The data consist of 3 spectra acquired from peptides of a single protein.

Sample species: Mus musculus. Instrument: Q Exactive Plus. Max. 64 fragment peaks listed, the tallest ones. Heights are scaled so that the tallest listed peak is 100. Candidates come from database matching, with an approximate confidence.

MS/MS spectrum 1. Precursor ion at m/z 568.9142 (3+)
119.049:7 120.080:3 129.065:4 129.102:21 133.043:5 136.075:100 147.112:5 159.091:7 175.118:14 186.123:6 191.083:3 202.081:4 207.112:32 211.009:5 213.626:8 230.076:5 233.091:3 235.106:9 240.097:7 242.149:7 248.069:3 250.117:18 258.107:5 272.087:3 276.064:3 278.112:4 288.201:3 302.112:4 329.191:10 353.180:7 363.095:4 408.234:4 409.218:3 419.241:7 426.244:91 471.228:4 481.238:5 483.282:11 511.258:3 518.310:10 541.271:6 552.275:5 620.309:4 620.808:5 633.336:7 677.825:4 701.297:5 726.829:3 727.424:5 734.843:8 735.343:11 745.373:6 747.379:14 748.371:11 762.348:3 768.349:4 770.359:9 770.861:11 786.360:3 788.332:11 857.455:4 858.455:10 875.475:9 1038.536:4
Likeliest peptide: EQLQAESMSC[Carbamidomethyl]DPPGR (0.99)
Ion assignments: y4 = 426.244, y1 = 175.118, y7 = 788.332, y3 = 329.191, y4++ = 213.626, b3-H2O = 353.180, b2-H2O = 240.097, y5 = 541.271, y6 = 701.297, b2 = 258.107, imm C(cam) = 133.043, b4-H2O = 481.238, b5-H2O = 552.275, SC[Carbamidomethyl]D internal = 363.095, b7-H2O = 768.349, y4-H2O = 408.234, y4-NH3 = 409.218, b7 = 786.360

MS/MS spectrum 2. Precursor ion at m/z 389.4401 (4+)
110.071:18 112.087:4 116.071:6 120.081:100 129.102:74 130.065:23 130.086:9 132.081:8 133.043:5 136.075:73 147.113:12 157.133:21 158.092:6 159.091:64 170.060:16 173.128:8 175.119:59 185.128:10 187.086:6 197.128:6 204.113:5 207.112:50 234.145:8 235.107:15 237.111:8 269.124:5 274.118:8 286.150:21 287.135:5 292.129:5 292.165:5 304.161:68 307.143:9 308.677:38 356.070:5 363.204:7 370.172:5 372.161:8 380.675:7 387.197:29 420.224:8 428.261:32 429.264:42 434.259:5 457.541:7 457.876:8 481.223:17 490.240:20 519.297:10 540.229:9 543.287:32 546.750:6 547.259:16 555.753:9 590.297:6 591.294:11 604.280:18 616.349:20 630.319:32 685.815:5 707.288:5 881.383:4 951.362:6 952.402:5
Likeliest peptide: IAYKKEDC[Carbamidomethyl]GWER (0.99)
Ion assignments: imm Y = 136.075, y2 = 304.161, imm W = 159.091, y1 = 175.119, a2 = 157.133, y2-H2O = 286.150, y3 = 490.240, y9++ = 604.280, y11+++ = 481.223, y4 = 547.259, b2 = 185.128, y8++ = 540.229, y3-NH3++ = 237.111, y10+++ M+1 = 457.876, y10+++ = 457.541, AYK internal = 363.204, y1-NH3 = 158.092, y7 = 951.362, y5 = 707.288, imm C(cam) = 133.043, y2-NH3 = 287.135, y10++ = 685.815, imm R-NH3 = 112.087

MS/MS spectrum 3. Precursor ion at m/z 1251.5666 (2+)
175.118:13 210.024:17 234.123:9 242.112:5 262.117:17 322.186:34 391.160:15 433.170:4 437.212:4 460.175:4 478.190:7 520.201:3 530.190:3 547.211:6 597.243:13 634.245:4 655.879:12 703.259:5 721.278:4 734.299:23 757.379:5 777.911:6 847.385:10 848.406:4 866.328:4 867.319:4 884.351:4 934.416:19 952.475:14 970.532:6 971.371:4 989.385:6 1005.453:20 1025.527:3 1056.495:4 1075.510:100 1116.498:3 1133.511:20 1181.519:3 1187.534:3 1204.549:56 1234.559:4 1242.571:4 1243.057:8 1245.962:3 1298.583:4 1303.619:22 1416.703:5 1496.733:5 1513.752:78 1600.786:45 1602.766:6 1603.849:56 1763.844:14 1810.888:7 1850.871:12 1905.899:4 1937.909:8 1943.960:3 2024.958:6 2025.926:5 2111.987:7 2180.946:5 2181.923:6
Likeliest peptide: NFESSSSYSPLVAQASLHC[Carbamidomethyl]DFR (0.99)
Ion assignments: y13 = 1513.752, y10 = 1204.549, y14 = 1600.786, y2 = 322.186, y5 = 734.299, y11 = 1303.619, y8 = 1005.453, y9 = 1133.511, y7 = 934.416, b2 = 262.117, b3 = 391.160, y15 = 1763.844, y1 = 175.118, y4 = 597.243, y16 = 1850.871, y6 = 847.385, a2 = 234.123, parent-NH3++ = 1243.057, y17 = 1937.909, y19 = 2111.987, b4 = 478.190, y18 = 2024.958, b20 M+1 = 2181.923, b5-H2O = 547.211, b9 = 989.385, y13-NH3 = 1496.733, b20 = 2180.946, y13++ = 757.379, y12 = 1416.703, y19++ = 1056.495, b7-H2O = 721.278, parent-H2O++ = 1242.571, b6-H2O = 634.245, y3 = 437.212, b18 = 1905.899, b9-H2O = 971.371, b12 = 1298.583

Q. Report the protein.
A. CWF19-like protein 2 (Cwf19l2, Q8BG79).

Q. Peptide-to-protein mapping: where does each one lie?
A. IAYKKEDCGWER (271-282), NFESSSSYSPLVAQASLHCDFR (378-399), EQLQAESMSCDPPGR (447-461).

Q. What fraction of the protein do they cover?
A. 49 of 887 amino acid residues (6%).